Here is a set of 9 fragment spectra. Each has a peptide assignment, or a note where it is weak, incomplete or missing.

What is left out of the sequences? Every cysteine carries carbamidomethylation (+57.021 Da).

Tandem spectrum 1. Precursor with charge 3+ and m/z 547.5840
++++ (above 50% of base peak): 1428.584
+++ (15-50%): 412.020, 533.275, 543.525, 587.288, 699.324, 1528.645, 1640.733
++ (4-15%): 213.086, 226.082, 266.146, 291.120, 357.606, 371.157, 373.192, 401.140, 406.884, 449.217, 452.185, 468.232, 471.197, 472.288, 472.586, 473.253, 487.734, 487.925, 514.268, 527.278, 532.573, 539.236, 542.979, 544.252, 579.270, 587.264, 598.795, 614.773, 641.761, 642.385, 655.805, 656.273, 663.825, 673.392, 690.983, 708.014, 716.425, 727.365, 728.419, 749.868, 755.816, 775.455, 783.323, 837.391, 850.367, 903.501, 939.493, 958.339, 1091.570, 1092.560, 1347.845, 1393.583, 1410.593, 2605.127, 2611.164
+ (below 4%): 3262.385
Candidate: LVCYMHNHNHSTK - toss-up, 45%
Assigned peaks: y11 1428.584, p 1640.733, y9-H2O²⁺ 544.252, y11-H2O 1410.593, y8²⁺ 487.734, b11 1393.583, y12-NH3²⁺ 755.816, b3 373.192, y7 837.391

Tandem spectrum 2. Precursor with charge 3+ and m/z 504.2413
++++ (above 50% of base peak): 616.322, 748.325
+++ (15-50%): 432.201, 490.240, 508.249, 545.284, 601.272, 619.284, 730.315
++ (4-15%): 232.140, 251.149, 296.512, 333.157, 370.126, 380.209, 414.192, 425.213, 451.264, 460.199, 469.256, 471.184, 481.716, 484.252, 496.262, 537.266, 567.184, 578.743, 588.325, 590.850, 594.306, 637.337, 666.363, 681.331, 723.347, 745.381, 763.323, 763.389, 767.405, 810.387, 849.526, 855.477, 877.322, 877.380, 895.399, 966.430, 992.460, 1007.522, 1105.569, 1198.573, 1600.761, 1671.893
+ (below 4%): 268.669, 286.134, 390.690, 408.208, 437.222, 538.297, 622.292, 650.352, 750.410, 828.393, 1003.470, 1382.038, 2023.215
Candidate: FFHLAFEE[Dehydrated]EFGR - very likely, 85%
Mods: dehydration on E8
Explained intensity: 67%
Stretches of unproven order: F1-H3, E9-F10, G11-R12
Assigned peaks: y6 748.325, b5 616.322, b3 432.201, y6-H2O 730.315, b4 545.284, y4-H2O 490.240, y5 619.284, y5-H2O 601.272, y4 508.249, b6 763.389, b3-H2O 414.192, y8 966.430, y7-H2O 877.380, int. EE[Dehydrated]E 370.126, int. FHLA 469.256, b6-H2O 745.381, y7 895.399, int. HL 251.149, a5 588.325, y10-H2O 1198.573, y2 232.140, b8 1003.470

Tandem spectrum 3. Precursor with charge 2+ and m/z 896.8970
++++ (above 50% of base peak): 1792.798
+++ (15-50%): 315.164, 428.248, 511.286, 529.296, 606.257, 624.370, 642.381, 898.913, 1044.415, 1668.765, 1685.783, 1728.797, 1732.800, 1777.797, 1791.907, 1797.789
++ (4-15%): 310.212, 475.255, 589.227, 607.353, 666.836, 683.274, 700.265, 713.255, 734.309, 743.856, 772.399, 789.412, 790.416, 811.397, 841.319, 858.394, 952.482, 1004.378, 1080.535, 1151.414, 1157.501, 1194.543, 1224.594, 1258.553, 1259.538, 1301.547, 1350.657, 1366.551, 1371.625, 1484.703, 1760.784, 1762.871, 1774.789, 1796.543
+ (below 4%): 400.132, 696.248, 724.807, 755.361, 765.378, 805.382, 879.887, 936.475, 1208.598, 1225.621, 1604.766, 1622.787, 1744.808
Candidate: SNILTLM[Oxidation]YQCM[Dioxidation]QDK - long shot, 25%
Assigned peaks: b6-H2O 624.370, b3 315.164, b6 642.381, b5-H2O 511.286, b4 428.248, b5 529.296, b9 1080.535, y7 1004.378, y8 1151.414, y5 713.255, y6 841.319, y10²⁺ 683.274, b8 952.482, b7 789.412, y10-CH4SO 1301.547, int. LTLM[Oxidation] 475.255

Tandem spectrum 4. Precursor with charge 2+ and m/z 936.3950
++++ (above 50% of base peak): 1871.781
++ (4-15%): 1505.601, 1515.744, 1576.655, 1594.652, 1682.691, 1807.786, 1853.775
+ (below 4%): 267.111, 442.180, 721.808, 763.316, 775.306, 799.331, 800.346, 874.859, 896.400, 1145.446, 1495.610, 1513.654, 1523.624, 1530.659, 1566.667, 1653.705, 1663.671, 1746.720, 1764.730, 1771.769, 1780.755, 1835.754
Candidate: MYFLTAHHCGM[Oxidation]GTASTA - very likely, 85%
Mods: oxidation on M11
Explained intensity: 71%
Stretches of unproven order: M1-F3, L4-A6, H7-T13, S15-A17
Assigned peaks: p 1871.781, b14 1594.652, b13-H2O 1505.601, b14-H2O 1576.655, b16-H2O 1764.730, b13 1523.624, b3 442.180, b15-H2O 1663.671, y11 1145.446, a14 1566.667, a2 267.111, b14-CH4SO 1530.659

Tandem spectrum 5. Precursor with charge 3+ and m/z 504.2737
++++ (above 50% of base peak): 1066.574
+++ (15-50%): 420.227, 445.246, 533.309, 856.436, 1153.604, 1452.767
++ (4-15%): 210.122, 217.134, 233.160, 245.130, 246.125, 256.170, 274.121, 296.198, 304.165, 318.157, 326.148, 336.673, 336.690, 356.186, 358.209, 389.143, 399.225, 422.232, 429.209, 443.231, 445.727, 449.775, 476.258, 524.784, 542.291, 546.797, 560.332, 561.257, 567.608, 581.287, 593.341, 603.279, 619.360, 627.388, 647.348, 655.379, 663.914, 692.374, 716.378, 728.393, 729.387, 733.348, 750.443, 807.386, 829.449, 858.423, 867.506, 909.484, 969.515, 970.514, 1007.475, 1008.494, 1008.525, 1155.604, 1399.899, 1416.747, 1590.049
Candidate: PFLSPLEGHICLK - near certain, 99%
Mods: only the fixed ones
Explained intensity: 50%
Stretches of unproven order: P1-F2, E7-H9, C11-K13
Assigned peaks: y9 1066.574, y7 856.436, y10 1153.604, b4 445.246, y4 533.309, y3 420.227, int. IC 274.121, y8 iso1 970.514, a2 217.134, b6 655.379, y8 969.515, b2 245.130, y9-H2O²⁺ 524.784, int. PLEGHI 647.348, b3 358.209, a6 627.388, b5 542.291, int. IC-CO 246.125, y8-H2O²⁺ 476.258

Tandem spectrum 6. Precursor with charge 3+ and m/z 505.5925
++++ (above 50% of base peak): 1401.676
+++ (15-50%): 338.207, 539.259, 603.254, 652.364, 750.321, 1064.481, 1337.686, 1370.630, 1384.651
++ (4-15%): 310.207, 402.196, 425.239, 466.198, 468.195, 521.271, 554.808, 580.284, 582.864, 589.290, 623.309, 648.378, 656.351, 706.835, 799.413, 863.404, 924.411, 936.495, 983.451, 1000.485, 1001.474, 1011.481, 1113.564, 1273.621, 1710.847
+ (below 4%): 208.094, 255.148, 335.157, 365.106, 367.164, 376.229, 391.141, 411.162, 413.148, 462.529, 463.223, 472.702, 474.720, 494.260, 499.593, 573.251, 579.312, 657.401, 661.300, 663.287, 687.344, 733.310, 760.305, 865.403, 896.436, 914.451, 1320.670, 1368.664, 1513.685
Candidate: LQ[Ammonia-loss]LLSNLFHGM[Oxidation]DK - likely, 70%
Assigned peaks: y12 1401.676, y5 603.254, b6 652.364, y6 750.321, y12-CH4SO 1337.686, y5-CH4SO 539.259, y12-NH3 1384.651, b3 338.207, y9 1064.481, y4-CH4SO 402.196, y4 466.198, y7-CH4SO 799.413, y7 863.404, y10²⁺ 589.290, int. Q[Ammonia-loss]LLS 425.239, y10-CH4SO 1113.564, y11-NH3 1273.621, y9-CH4SO 1000.485, a3 310.207, y10-H2O²⁺ 580.284, b2-NH3 208.094, b12 1368.664, p-H2O³⁺ 499.593

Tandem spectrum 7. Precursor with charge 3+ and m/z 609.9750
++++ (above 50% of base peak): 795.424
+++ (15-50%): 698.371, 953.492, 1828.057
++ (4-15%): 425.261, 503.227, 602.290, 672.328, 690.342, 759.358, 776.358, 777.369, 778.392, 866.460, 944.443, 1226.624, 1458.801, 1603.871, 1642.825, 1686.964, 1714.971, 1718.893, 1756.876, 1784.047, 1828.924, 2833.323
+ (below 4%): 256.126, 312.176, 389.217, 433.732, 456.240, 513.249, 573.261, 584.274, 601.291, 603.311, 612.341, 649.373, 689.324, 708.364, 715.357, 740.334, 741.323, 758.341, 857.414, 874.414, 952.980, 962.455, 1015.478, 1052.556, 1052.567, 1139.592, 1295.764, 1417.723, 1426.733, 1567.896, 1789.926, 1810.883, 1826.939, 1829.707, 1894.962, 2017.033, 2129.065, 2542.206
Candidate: ANS[Dehydrated]FTVSSVSAPSWLHR - toss-up, 55% or ANSFT[Dehydrated]VSSVSAPSWLHR - long shot, 30%
Assigned peaks for the leading candidate: y6 795.424, y5 698.371, y8 953.492, y15 1642.825, y16 1756.876, y7 866.460, y3 425.261, y11 1226.624, b5 503.227, b8 776.358, b6 602.290, b10-H2O 944.443, y6-NH3 778.392, y2 312.176, int. SAP 256.126, b7 689.324, y13 1426.733, y7²⁺ 433.732, b11-H2O 1015.478, b9-H2O 857.414, y10 1139.592, b10 962.455, b6-H2O 584.274, y9 1052.567, b8-H2O 758.341

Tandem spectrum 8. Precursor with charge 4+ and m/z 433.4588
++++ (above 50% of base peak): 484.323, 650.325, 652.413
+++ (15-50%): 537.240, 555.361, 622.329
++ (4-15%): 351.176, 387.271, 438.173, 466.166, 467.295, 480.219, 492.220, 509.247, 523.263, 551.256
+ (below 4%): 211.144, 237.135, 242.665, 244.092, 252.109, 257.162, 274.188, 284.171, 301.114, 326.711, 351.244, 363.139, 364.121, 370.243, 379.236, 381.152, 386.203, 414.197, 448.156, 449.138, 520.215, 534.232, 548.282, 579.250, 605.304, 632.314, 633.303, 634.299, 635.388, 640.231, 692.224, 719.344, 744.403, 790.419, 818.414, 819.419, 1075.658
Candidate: unidentified

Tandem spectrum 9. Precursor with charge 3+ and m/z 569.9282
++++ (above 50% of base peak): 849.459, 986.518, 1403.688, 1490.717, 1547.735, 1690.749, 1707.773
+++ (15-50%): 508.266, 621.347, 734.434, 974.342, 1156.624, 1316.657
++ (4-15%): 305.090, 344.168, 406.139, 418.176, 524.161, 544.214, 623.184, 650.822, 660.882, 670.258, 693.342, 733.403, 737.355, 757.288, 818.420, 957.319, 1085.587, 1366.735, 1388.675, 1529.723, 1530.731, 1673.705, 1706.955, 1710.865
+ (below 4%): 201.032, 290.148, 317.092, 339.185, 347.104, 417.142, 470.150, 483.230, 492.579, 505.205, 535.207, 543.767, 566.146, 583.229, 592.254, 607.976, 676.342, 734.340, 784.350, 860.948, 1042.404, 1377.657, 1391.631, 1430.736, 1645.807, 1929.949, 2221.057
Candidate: CGSSCAVHDLIFWR - near certain, 99%
Mods: only the fixed ones
Explained intensity: 77%
Stretches of unproven order: F12-R14
Assigned peaks: y13 1547.735, y7 986.518, y12 1490.717, p 1707.773, y11 1403.688, y6 849.459, y10 1316.657, y3 508.266, y5 734.434, y9 1156.624, y4 621.347, b9 974.342, y8 1085.587, y11-H2O²⁺ 693.342, int. SSCA 406.139, b10²⁺ 544.214, y13-H2O iso1 1530.731, int. SCAV 418.176, b6 623.184, y13-H2O 1529.723, y12-NH3²⁺ 737.355, b3 305.090, y2-NH3 344.168, b10-H2O²⁺ 535.207

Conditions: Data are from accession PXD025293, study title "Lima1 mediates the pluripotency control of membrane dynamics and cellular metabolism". Sample origin: Mus musculus. The protease used was trypsin. These spectra were measured on timsTOF Pro. Processing: isotope clusters collapsed and converted to charge 1; other peaks left as measured.